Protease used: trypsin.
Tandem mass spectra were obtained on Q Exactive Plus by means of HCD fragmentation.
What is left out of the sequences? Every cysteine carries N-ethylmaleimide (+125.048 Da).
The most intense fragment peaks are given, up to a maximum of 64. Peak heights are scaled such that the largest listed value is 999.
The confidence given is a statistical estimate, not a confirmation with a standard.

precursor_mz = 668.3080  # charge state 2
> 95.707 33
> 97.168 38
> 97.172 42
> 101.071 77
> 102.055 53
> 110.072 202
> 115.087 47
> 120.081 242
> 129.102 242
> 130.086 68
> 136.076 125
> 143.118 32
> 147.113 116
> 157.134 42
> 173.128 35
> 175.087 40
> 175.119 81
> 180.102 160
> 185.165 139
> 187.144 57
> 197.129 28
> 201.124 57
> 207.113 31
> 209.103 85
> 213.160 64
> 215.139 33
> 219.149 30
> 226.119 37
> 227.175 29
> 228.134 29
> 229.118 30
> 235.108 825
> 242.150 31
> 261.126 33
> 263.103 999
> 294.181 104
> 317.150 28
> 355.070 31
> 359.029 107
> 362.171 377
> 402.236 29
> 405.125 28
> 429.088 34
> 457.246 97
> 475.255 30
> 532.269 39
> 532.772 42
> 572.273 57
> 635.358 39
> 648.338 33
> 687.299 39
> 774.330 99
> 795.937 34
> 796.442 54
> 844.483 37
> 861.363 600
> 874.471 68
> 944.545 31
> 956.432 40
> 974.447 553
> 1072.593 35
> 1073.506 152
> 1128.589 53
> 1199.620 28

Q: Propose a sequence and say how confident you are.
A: DFVLSSDDYFK
Reliability: 99%

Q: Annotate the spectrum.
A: y1 147.113 | y2 294.181 | y3 457.246 | y4 572.273 | y5 687.299 | y6 774.330 | y7 861.363 | y8 974.447 | y9 1073.506 | b2 263.103 | b3 362.171 | b4 475.255 | y1-H2O 129.102 | y1-NH3 130.086 | y8-H2O 956.432 | a2 235.108 | int(LS-CO) 173.128 | int(VL-CO) 185.165 | int(LS) 201.124 | int(VL) 213.160 | int(SSDD) 405.125 | imm(F) 120.081 | imm(Y) 136.076

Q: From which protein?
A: Smr domain-containing protein (Dmel\CG7139, Q9XZ11), residues 137 to 147.

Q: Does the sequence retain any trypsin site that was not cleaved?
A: No missed cleavages.